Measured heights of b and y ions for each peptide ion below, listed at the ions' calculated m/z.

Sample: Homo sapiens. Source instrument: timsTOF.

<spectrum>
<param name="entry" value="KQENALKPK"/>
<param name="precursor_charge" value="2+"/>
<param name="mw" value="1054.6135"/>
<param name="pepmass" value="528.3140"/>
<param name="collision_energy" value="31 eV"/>
<mz>244.166 386.203 500.246 556.382 571.283 670.425 799.467 812.462 927.526</mz>
<abundance>45 87 82 41 100 98 33 68 51</abundance>
<annotation>"y2" "b3" "b4" "y5" "b5" "y6" "y7" "b7" "y8"</annotation>
</spectrum>

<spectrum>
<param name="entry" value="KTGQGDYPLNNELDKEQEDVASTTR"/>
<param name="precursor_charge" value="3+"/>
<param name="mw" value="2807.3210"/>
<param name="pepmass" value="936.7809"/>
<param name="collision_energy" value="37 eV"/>
<mz>587.278 632.312 634.352 746.368 901.931 1006.480 1135.523 1263.618 1290.096 1378.645</mz>
<abundance>74 56 100 40 68 11 27 90 84 13</abundance>
<annotation>"b6" "y11²⁺" "y6" "y13²⁺" "b16²⁺" "y9" "y10" "y11" "y23²⁺" "y12"</annotation>
</spectrum>

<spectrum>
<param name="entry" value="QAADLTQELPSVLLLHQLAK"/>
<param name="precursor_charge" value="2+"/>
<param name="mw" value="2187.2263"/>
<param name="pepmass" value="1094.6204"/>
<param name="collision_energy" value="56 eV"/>
<mz>459.293 499.251 596.352 600.299 728.357 822.520 857.400 935.604 970.484 1121.704 1218.757 1331.841 1460.884</mz>
<abundance>63 49 19 100 55 45 9 7 47 31 59 44 9</abundance>
<annotation>"y4" "b5" "y5" "b6" "b7" "y7" "b8" "y8" "b9" "y10" "y11" "y12" "y13"</annotation>
</spectrum>

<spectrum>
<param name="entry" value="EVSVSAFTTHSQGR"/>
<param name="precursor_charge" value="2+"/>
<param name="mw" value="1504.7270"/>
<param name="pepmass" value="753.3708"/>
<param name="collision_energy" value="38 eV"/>
<mz>316.150 584.290 685.338 933.454 1004.491 1091.523 1190.591 1277.623</mz>
<abundance>100 20 55 98 39 73 53 39</abundance>
<annotation>"b3" "y5" "y6" "y8" "y9" "y10" "y11" "y12"</annotation>
</spectrum>

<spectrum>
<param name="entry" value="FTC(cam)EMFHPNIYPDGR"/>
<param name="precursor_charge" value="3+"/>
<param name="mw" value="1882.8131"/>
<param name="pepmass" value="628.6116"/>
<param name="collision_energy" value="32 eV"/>
<mz>347.167 409.154 444.220 466.235 534.765 582.734 607.283 608.299 669.237 673.819 720.367 738.340 818.356 834.410 931.463 953.364 1068.522</mz>
<abundance>50 47 70 71 100 38 55 15 44 50 32 62 28 44 57 44 85</abundance>
<annotation>"y3" "b3" "y4" "y8²⁺" "y9²⁺" "b9²⁺" "y5" "y10²⁺" "b5" "y11²⁺" "y6" "y12²⁺" "y13²⁺" "y7" "y8" "b7" "y9"</annotation>
</spectrum>

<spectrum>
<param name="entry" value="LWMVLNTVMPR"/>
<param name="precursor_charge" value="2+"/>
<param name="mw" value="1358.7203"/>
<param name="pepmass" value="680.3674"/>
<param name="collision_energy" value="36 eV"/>
<mz>300.171 403.212 431.211 530.280 603.328 717.371 830.455 929.524 1060.564</mz>
<abundance>94 66 95 48 58 62 100 65 40</abundance>
<annotation>"b2" "y3" "b3" "b4" "y5" "y6" "y7" "y8" "y9"</annotation>
</spectrum>